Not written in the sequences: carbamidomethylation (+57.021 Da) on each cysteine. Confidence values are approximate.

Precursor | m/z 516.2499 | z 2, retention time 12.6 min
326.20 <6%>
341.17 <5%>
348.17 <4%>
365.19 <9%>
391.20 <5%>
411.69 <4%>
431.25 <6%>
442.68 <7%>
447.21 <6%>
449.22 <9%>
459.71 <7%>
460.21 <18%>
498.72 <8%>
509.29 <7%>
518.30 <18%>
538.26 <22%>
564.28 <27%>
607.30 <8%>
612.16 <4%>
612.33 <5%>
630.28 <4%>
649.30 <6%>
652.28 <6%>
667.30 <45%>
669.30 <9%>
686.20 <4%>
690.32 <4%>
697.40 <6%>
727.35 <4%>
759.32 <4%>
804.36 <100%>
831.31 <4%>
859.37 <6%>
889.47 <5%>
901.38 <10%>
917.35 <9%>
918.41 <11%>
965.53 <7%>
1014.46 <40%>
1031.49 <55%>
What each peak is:
ion	m/z
y_3 +TDR	391.20
y_4 +F	538.26
y_5 +Q(deam)	667.30
y_6 +H	804.36
y_7 +N	918.41
y_7(2+)	459.71
b_3 +LNH	365.19
y_5-18	649.30
y_7-17	901.38
b_3-17	348.17
precursor	1031.49
Candidate sequences:
  LNHQ(deam)FTDR	99%
Modifications: deamidation on Q4
Calculated monoisotopic mass: 1030.4832 Da
Error: +2.0 ppm
Matched intensity: 52%
Measured neutral mass: 1030.485 Da
Residues whose order the peaks leave open: T6-R8

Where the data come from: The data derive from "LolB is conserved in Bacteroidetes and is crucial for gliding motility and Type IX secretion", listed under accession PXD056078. Material from Flavobacterium johnsoniae was analysed. The sample was digested using trypsin. MS used: timsTOF Pro.